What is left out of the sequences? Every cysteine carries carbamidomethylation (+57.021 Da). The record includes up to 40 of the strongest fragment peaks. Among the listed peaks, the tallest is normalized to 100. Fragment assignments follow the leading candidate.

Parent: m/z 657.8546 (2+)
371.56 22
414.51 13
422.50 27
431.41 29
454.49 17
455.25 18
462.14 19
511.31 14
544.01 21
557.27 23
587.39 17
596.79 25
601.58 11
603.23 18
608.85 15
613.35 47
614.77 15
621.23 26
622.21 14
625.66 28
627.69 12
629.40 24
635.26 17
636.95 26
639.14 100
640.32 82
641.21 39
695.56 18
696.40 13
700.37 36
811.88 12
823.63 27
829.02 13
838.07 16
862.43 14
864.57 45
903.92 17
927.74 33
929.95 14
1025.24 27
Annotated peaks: b5 544.01; y6 700.37; b10 1025.24
Best hit: EGDELAVLVVDR
P(correct): 0.90
Lower-ranked matches: none found
Explained intensity: 8% | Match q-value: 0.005 | Protein: Glucokinase (C8U37_10717, A0A2T5ILJ1) | Position in protein: 231-242 | Protein's organism: Trichococcus patagoniensis | Precursor neutral mass: 1313.695 Da | Order not shown by the fragments: E1-L5, V7-V10, D11-R12

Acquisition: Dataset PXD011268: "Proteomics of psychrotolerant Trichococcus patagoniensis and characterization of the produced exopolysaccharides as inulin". Material from Trichococcus patagoniensis was analysed. Sample details: strain: DSM 18806T; material: cells; treatment: growth at 30 °C; extract: French press lysate, in-gel tryptic digest; fraction: gel slice c. The sample was digested using trypsin. The mass spectrometer used was LTQ Orbitrap, with CID as the fragmentation method. Fragment tolerance: 0.5 m/z.